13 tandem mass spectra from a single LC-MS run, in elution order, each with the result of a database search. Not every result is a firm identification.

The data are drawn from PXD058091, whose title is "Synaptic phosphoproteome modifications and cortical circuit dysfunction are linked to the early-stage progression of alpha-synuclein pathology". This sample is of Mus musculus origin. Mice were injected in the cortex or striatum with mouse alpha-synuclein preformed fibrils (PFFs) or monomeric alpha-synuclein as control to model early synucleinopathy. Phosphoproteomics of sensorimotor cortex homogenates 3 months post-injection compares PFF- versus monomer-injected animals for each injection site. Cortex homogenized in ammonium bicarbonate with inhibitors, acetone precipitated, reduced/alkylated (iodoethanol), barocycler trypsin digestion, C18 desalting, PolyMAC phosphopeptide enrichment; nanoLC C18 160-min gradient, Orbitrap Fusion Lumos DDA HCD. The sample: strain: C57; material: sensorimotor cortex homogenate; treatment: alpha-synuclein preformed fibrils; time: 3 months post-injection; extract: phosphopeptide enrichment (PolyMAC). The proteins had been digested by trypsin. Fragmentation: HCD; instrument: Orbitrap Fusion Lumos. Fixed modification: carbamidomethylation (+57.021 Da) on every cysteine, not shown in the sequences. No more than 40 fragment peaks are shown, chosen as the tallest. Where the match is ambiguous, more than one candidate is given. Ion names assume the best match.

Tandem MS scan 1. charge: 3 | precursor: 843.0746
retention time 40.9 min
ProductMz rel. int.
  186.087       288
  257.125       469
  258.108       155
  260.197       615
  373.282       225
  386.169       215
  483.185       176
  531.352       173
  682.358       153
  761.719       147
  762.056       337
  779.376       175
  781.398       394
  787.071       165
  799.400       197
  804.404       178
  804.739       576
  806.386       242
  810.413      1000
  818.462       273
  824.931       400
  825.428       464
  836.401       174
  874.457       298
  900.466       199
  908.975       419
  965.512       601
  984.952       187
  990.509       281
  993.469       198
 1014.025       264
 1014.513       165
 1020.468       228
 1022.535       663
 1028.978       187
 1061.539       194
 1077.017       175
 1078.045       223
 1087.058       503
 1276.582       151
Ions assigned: int GQ (186.09); b3 (257.13); int QE (258.11); y2 (260.20); y3 (373.28); b4 (386.17); b5-NH3 (483.19); y5 (531.35); b16-H3PO4²⁺ (806.39); p-H3PO4³⁺ (810.41); y8 (818.46); y16²⁺ (824.93); y16²⁺+i (825.43); y17²⁺ (874.46); y18-H3PO4²⁺ (908.98); y19-H3PO4²⁺ (965.51); y10 (990.51); b20-H3PO4²⁺ (993.47); y19²⁺ (1014.51); y20-H3PO4²⁺ (1022.54); b21-H3PO4²⁺ (1028.98); y11 (1061.54); y21-H3PO4²⁺ (1087.06)
Plausible peptides:
1. AGQENIS(ph)VSKRDTAGDASESALLK (confidence 98%)

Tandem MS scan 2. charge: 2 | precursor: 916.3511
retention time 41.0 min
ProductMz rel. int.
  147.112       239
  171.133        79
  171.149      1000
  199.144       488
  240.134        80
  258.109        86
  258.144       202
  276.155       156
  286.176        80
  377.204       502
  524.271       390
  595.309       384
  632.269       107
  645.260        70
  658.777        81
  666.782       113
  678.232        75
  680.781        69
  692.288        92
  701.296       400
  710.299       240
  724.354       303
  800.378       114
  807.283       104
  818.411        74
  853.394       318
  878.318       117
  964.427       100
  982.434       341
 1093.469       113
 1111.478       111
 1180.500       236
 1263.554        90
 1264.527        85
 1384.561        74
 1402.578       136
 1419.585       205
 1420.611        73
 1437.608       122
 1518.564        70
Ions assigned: y1 (147.11); a2 (171.15); b2 (199.14); y2-H2O (258.14); y2 (276.16); b3 (286.18); y3 (377.20); y4 (524.27); y5 (595.31); y6 (724.35); y7 (853.39); y8-H2O (964.43); y8 (982.43); y9-H2O (1093.47); y9 (1111.48); y10-H3PO4 (1180.50)
Plausible peptides:
1. VVSS(ph)TS(ph)EEEEAFTEK (confidence 65%)
2. VVSST(ph)S(ph)EEEEAFTEK (confidence 15%)
3. VVSS(ph)T(ph)SEEEEAFTEK (confidence 5%)
4. VVS(ph)STS(ph)EEEEAFTEK (confidence 5%)
Too few site-determining ions to place the modification firmly.

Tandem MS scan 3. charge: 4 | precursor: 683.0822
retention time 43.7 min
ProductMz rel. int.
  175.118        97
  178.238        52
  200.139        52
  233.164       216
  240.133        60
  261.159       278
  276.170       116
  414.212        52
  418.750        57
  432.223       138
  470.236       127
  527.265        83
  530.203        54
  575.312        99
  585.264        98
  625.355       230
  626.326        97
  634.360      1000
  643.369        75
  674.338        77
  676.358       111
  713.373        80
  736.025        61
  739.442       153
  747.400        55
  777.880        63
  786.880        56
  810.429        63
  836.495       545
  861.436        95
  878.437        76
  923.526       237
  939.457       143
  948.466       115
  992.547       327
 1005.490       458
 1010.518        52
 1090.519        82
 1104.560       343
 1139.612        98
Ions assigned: y1 (175.12); y8²⁺ (470.24); y4 (527.27); y5 (626.33); y6 (713.37); y8 (939.46); y9 (1010.52)
Plausible peptides:
1. LKQSASFGS(ph)PVHSEALAPESVSHQR (confidence 50%)
2. LKQS(ph)ASFGSPVHSEALAPESVSHQR (confidence 10%)
3. LKQSASFGSPVHS(ph)EALAPESVSHQR (confidence 10%)
4. LKQSAS(ph)FGSPVHSEALAPESVSHQR (confidence 10%)
Too few site-determining ions to place the modification firmly.

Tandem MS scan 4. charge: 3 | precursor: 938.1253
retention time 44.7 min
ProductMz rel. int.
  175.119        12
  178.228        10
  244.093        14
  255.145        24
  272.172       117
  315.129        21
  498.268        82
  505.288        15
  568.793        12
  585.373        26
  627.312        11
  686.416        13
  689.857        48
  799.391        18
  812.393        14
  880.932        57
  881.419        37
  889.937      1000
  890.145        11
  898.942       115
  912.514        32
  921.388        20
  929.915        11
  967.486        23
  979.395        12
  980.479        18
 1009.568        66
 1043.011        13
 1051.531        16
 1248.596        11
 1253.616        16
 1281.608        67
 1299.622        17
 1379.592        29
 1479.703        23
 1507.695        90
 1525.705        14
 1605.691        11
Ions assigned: y1 (175.12); b2 (244.09); b3 (315.13); y9²⁺ (505.29); y5 (585.37); y6 (686.42); y8 (912.51); y9 (1009.57); y21-H3PO4²⁺ (1051.53)
Plausible peptides:
1. QDAIGKPPPSSTSAGNQS(ph)PPETPVLTR (confidence 60%)
2. QDAIGKPPPSSTS(ph)AGNQSPPETPVLTR (confidence 10%)
3. QDAIGKPPPS(ph)STSAGNQSPPETPVLTR (confidence 10%)
4. QDAIGKPPPSS(ph)TSAGNQSPPETPVLTR (confidence 10%)
Too few site-determining ions to place the modification firmly.

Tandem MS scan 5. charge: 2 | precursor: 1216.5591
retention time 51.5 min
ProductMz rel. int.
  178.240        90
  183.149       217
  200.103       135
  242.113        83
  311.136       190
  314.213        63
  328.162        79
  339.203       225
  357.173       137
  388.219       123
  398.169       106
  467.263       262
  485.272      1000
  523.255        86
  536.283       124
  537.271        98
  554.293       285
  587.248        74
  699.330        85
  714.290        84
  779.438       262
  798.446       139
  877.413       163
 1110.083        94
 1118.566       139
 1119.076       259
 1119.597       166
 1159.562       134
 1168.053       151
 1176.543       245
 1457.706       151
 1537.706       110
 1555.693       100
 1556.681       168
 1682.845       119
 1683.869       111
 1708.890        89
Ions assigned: int PGS (242.11); y4 (388.22); y5-H2O (467.26); y5 (485.27); y6-H3PO4 (554.29); y8-H3PO4 (779.44); y8 (877.41); b11-H3PO4 (1176.54); b14-H3PO4 (1457.71); b14-H2O (1537.71); b14 (1555.69); b16-H3PO4 (1682.85)
Plausible peptides:
1. ACTLELGPHQS(ph)PALPKS(ph)PPGSK (confidence 55%)
2. ACT(ph)LELGPHQSPALPKS(ph)PPGSK (confidence 5%)
Too few site-determining ions to place the modification firmly.

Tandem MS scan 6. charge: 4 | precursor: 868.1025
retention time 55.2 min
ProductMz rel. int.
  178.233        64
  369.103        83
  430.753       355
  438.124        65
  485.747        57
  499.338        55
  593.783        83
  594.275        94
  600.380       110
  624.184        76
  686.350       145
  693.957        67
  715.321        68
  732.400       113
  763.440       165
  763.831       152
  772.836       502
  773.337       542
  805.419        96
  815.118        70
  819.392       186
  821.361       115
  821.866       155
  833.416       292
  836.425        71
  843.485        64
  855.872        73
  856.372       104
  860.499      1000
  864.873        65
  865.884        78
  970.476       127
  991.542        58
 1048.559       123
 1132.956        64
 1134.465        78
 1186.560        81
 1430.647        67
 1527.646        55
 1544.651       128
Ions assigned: y7²⁺ (430.75); b8²⁺ (485.75); y4 (499.34); b10²⁺ (593.78); y5 (600.38); b6 (686.35); b12²⁺ (715.32); y6 (763.44); b13-H2O²⁺ (763.83); b13²⁺ (772.84); b13²⁺+i (773.34); a7 (805.42); b14²⁺ (821.36); b14²⁺+i (821.87); b7 (833.42); y7-NH3 (843.49); b15-H3PO4²⁺ (855.87); b15-H3PO4²⁺+i (856.37); y7 (860.50); b8 (970.48); y8 (991.54); y9 (1048.56); b10 (1186.56); b13-NH3 (1527.65); b13 (1544.65)
Plausible peptides:
1. SVRDEVFHTDQDDPS(ph)SS(ph)DDEGMPYTRPVK (confidence 40%)
2. SVRDEVFHTDQDDPSS(ph)S(ph)DDEGMPYTRPVK (confidence 30%)
3. SVRDEVFHTDQDDPS(ph)S(ph)SDDEGMPYTRPVK (confidence 30%)
Too few site-determining ions to place the modification firmly.

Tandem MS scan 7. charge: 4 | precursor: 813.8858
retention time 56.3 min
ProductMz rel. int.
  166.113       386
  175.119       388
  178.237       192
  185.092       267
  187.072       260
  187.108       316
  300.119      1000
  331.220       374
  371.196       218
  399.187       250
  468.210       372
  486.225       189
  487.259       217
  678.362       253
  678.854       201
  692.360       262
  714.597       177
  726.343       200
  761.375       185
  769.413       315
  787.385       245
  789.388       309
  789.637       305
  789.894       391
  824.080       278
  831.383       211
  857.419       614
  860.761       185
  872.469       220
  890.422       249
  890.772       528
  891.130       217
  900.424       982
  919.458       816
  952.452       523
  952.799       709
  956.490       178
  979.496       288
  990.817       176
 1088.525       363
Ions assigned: y2²⁺ (166.11); y1 (175.12); b2 (185.09); int AD (187.07); int VS (187.11); b3 (300.12); y2 (331.22); a4 (371.20); b4 (399.19); b5-H2O (468.21); b5 (486.23); y8²⁺ (487.26); b13-H3PO4²⁺ (678.36); y19³⁺ (726.34); y14²⁺ (787.39); p-H3PO4⁴⁺ (789.39); p-H3PO4⁴⁺+i (789.64); p-H3PO4⁴⁺+2i (789.89); b15-H2O²⁺ (831.38); y7 (872.47); y16²⁺ (900.42); y8-NH3 (956.49); b9 (979.50); y20-H3PO4²⁺ (1088.53)
Plausible peptides:
1. (ac)-AADVSVTHRPPLS(ph)PEAEAEAETPETVDRR (confidence 90%)

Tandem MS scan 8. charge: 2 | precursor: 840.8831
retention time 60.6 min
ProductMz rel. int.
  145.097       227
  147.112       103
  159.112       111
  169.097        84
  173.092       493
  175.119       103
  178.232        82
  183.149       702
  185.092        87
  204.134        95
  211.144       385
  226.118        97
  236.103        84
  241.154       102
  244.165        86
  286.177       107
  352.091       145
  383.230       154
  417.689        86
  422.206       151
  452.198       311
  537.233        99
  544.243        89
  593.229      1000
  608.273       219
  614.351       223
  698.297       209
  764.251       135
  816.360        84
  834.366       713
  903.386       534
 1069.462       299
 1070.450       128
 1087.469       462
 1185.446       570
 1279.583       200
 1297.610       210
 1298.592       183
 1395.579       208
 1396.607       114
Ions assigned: a2 (145.10); y1 (147.11); b2 (173.09); int IP-CO (183.15); int PS (185.09); y2 (204.13); int IP (211.14); b3 (286.18); int PSS(ph) (352.09); b4 (383.23); y8²⁺ (417.69); y4 (422.21); y9-H3PO4²⁺ (452.20); y5 (537.23); y11-H3PO4²⁺ (544.24); y11²⁺ (593.23); y6 (608.27); y13²⁺ (698.30); y8-H2O (816.36); y8 (834.37); y9-H3PO4 (903.39); y11-H3PO4 (1087.47); y11 (1185.45); y13-H3PO4 (1297.61); y13 (1395.58)
Plausible peptides:
1. TAIPLPSS(ph)PEADMSGK (confidence 98%)

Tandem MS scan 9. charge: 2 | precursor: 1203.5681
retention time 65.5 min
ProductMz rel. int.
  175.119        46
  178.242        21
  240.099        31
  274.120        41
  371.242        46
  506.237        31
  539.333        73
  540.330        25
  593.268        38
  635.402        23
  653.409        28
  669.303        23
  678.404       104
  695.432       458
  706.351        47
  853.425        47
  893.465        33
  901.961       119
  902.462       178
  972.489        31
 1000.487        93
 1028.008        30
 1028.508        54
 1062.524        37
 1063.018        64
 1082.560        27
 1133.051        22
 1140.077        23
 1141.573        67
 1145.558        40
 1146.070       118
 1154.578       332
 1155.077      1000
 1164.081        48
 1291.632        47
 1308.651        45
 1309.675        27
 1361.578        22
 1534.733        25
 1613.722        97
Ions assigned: y1 (175.12); y3 (371.24); b5-H3PO4 (506.24); b6-H3PO4 (593.27); y6-NH3 (678.40); y6 (695.43); b7-H3PO4 (706.35); b8-H3PO4 (853.43); y16²⁺ (901.96); y16²⁺+i (902.46); b9-H3PO4 (1000.49); y18²⁺ (1028.01); y18²⁺+i (1028.51); y19-H3PO4²⁺ (1062.52); y19-H3PO4²⁺+i (1063.02); y10 (1082.56); p-H3PO4²⁺ (1154.58); y12-NH3 (1291.63); y12 (1308.65); b15-H3PO4 (1613.72)
Plausible peptides:
1. ALS(ph)HDSIFFPESGQDPARPVR (confidence 99%)

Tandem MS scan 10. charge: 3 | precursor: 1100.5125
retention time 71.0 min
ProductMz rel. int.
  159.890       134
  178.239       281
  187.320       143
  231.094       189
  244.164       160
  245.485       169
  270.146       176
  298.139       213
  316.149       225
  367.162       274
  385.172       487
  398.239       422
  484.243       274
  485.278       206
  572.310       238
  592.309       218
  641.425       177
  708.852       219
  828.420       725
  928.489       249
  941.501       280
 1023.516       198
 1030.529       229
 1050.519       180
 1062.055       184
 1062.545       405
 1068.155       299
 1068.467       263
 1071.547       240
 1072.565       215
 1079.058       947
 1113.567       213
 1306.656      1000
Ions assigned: y2 (244.16); b3-H2O (298.14); b3 (316.15); b4-H2O (385.17); y4 (398.24); b5-H2O (484.24); y5 (485.28); y6 (572.31); y14-H2O²⁺ (708.85); y9 (828.42); y10 (941.50); y21²⁺ (1030.53); y11 (1072.57); y22²⁺ (1079.06); y23-H3PO4²⁺ (1113.57); y13 (1306.66)
Plausible peptides:
1. DSLSVSSNDAS(ph)PPASVASLQPHMIGAQSSPGPK (confidence 85%)

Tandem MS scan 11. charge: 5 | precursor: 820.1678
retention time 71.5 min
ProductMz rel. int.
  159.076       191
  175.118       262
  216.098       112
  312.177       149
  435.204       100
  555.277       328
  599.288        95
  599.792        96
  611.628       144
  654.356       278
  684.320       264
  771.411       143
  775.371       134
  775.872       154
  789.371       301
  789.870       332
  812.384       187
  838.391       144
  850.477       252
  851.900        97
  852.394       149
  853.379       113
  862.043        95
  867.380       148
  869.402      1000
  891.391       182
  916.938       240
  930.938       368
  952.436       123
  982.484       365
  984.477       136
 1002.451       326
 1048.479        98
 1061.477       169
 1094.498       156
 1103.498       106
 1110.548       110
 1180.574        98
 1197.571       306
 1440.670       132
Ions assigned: b2 (159.08); y1 (175.12); int SQ (216.10); y2 (312.18); y7²⁺ (435.20); y4 (555.28); y10²⁺ (599.29); y10²⁺+i (599.79); y5 (684.32); b14²⁺ (789.37); b14²⁺+i (789.87); y6 (812.38); y7 (869.40); b16²⁺ (930.94); y8 (982.48); b9 (1002.45); y9 (1110.55); y10 (1197.57); b13 (1440.67)
Plausible peptides:
1. SASQDRLEDVTTHHPWPCS(ph)TSQDALSQLGQEGWHR (confidence 35%)
2. SASQDRLEDVTTHHPWPCSTS(ph)QDALSQLGQEGWHR (confidence 35%)
3. SASQDRLEDVTTHHPWPCST(ph)SQDALSQLGQEGWHR (confidence 20%)
Too few site-determining ions to place the modification firmly.

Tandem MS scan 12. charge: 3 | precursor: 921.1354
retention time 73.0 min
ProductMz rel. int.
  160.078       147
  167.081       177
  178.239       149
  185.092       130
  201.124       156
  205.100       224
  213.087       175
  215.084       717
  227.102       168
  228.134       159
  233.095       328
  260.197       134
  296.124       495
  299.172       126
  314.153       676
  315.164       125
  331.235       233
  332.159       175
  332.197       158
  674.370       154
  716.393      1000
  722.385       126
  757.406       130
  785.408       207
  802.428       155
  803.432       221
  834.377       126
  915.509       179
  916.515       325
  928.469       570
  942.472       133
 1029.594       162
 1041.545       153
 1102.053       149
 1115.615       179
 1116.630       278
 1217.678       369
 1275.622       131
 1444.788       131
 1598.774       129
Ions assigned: int PS-H2O (167.08); int PS (185.09); y2-NH3 (201.12); a2 (205.10); int PD (213.09); b2-H2O (215.08); int VQ (228.13); b2 (233.10); int VQA (299.17); b3-H2O (314.15); y3-NH3 (315.16); b3 (332.16); y3 (332.20); y7 (716.39); y13-H2O²⁺ (722.39); y9 (928.47); y10 (1041.55); y20²⁺ (1102.05)
Plausible peptides:
1. MTVVQAYVGDVHYKEIPDPSSINAK (confidence 90%)

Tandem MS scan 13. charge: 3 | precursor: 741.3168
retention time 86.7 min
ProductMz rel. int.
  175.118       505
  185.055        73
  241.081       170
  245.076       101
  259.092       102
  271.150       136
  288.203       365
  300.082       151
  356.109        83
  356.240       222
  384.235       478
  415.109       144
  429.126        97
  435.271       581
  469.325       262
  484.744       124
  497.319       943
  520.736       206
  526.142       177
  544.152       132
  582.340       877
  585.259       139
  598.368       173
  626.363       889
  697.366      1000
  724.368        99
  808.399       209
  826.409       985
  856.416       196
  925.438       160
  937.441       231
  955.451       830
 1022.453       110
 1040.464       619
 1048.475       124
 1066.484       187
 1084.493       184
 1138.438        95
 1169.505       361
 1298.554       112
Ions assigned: y1 (175.12); int EE-H2O (241.08); int ED (245.08); int EE (259.09); b2 (271.15); y2 (288.20); a3 (356.24); b3 (384.24); y3 (435.27); a4 (469.33); b4 (497.32); b9-H3PO4²⁺ (520.74); y4 (582.34); b10-H3PO4²⁺ (585.26); a5 (598.37); b5 (626.36); y5 (697.37); b6-NH3 (724.37); y6-H2O (808.40); y6 (826.41); b7 (856.42); b8-H3PO4 (925.44); y7-H2O (937.44); y7 (955.45); b9-H3PO4 (1040.46); y8-H2O (1066.48); y8 (1084.49); b9 (1138.44); b10-H3PO4 (1169.51); b11-H3PO4 (1298.55)
Plausible peptides:
1. RNLLEDDS(ph)DEEEDFFLR (confidence 99%)